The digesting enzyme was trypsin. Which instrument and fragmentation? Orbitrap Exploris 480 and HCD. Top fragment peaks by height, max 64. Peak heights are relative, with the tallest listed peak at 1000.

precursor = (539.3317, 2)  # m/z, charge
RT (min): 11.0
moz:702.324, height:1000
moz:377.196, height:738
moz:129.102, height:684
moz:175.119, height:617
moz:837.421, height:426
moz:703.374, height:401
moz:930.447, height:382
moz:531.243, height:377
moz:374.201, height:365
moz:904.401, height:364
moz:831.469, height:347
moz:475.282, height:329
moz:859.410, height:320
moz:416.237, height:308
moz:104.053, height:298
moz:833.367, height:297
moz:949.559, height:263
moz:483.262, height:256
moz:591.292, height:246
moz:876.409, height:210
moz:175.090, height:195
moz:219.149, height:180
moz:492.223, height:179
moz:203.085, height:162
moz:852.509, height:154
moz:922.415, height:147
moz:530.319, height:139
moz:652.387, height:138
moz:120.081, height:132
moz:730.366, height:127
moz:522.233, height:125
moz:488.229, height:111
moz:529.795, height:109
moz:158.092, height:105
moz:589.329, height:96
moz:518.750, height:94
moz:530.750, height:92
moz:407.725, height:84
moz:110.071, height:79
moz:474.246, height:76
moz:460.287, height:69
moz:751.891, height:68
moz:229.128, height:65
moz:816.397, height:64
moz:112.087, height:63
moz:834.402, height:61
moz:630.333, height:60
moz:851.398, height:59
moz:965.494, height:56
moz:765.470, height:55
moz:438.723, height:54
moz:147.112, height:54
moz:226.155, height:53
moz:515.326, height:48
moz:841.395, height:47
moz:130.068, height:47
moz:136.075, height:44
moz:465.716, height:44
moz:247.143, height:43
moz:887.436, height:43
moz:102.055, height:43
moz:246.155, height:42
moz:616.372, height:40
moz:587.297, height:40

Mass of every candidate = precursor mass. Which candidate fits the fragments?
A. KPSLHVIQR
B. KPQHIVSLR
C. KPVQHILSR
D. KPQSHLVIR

Choose A, KPSLHVIQR. Matched b and y ions per candidate: 8 for A, 5 for B, 5 for C and 5 for D.

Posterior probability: 99%
Interpreted peaks:
immonium H: 110.07
immonium R-NH3: 112.09
y1-NH3: 158.09
y1: 175.12
b2: 226.16
y8 2+: 475.28
y4: 515.33
prec-H2O 2+: 530.32
y5: 652.39
y6: 765.47
y7: 852.51
y8: 949.56
Further peaks fit a co-eluting peptide: MAERVDMAR/2 at m/z 539.76, with b2 203.09, y2 246.16, y3 377.20, b4 488.23, y4 492.22, b5 587.30, y5 591.29, b6 702.32, b7 833.37, b8 904.40